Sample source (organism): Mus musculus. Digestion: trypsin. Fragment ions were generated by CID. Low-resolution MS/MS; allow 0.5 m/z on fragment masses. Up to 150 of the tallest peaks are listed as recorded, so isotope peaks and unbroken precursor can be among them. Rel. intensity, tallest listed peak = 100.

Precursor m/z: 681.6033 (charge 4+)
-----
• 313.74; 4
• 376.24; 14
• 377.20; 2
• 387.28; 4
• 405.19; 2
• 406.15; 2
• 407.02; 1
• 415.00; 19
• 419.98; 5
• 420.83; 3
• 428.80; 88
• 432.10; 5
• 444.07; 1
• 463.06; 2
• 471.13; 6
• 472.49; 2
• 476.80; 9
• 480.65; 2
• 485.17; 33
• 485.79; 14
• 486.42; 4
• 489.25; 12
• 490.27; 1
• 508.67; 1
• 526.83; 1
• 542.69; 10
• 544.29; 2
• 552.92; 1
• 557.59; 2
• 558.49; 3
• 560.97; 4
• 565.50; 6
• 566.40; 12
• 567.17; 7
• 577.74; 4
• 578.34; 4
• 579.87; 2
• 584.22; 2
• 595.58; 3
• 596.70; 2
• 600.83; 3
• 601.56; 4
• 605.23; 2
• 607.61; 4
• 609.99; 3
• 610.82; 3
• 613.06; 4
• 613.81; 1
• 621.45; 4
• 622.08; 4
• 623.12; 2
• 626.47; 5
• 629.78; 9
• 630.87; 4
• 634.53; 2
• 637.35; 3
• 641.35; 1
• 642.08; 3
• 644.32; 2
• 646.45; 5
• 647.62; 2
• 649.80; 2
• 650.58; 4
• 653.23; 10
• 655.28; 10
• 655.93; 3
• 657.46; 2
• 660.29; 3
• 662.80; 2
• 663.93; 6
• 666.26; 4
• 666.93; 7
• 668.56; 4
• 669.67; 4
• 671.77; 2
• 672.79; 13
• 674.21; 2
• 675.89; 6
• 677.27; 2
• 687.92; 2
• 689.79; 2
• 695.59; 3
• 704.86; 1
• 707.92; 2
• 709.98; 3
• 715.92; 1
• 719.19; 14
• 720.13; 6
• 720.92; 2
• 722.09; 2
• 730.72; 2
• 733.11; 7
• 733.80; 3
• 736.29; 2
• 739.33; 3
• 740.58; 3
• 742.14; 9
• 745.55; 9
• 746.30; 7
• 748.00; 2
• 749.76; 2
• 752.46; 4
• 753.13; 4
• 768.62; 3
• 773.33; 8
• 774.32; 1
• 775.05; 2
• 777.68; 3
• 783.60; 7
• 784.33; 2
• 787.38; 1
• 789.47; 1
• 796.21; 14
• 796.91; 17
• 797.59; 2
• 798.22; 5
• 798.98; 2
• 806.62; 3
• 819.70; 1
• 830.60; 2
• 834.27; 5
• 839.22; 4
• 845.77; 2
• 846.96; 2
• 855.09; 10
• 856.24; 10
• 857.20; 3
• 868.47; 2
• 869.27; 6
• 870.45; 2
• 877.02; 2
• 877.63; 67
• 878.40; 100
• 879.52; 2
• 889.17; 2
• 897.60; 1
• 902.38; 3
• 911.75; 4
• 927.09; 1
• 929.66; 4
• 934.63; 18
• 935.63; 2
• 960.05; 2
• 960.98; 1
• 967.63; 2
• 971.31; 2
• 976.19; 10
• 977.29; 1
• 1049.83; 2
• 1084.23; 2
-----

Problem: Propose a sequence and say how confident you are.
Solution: [+229.1629]-DIFNHIYSMDENLEFHIK[+229.1629]
Assignment confidence: secure, 99%

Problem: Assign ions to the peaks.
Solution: 376.24 y1 +K[+229.1629], 489.25 y2 +I, 773.33 y4 +FH, 629.78 y8 2+, 796.21 y11 2+ +SMD, 878.40 y12 2+ +Y, 934.63 y13 2+ +I, 719.19 b4, 428.80 b5 2+ +H, 485.17 b6 2+ +I, 855.09 b12 2+, 976.19 b14 2+ +LE, 377.20 y1 13C, 490.27 y2 13C, 720.13 b4 13C, 774.32 y4 13C

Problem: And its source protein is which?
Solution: Kinesin heavy chain isoform 5A (Kif5a, P33175), residues 115 to 132 (other genes whose proteins hold it: 1).

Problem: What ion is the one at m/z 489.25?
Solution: The peak at m/z 489.25 is assigned to y2, which represents the last 2 residues (IK), charge 1+.

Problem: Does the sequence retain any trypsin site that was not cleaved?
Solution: No missed sites.